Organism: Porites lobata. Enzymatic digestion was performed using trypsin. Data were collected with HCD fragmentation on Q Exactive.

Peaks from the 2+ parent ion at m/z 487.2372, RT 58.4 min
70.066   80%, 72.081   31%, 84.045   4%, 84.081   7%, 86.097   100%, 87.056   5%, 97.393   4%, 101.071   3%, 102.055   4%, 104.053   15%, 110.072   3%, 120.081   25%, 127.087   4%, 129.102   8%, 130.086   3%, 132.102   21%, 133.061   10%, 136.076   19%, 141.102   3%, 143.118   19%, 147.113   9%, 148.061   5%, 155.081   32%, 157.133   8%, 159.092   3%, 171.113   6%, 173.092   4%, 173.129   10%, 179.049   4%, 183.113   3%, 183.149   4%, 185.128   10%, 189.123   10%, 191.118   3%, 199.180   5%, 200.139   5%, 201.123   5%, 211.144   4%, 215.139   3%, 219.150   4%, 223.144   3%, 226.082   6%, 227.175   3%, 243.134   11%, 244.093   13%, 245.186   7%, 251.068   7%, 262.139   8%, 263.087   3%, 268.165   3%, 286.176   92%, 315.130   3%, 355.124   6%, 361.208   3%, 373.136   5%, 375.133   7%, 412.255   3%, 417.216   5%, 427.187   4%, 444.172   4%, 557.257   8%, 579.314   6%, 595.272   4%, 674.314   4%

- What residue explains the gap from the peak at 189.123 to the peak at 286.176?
  The difference is 97.053, which corresponds to proline (P), residue mass 97.053.

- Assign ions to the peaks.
  70.066: imm. P; 84.045: imm. E-H2O; 86.097: imm. L/I; 87.056: imm. N; 102.055: imm. E; 104.053: imm. M; 127.087: int PG-CO; 132.102: y1+; 155.081: int PG; 157.133: a2+; 171.113: y2-H2O+; 185.128: b2+; 189.123: y2+; 226.082: int EN-H2O; 244.093: int EN; 268.165: y3-H2O+; 286.176: y3+; 315.130: int AEN; 355.124: int ENE-H2O; 373.136: int ENE; 375.133: int NEM; 417.216: y4+; 444.172: int AENE; 557.257: b5+

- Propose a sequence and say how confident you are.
  LAENEMPGL (98%)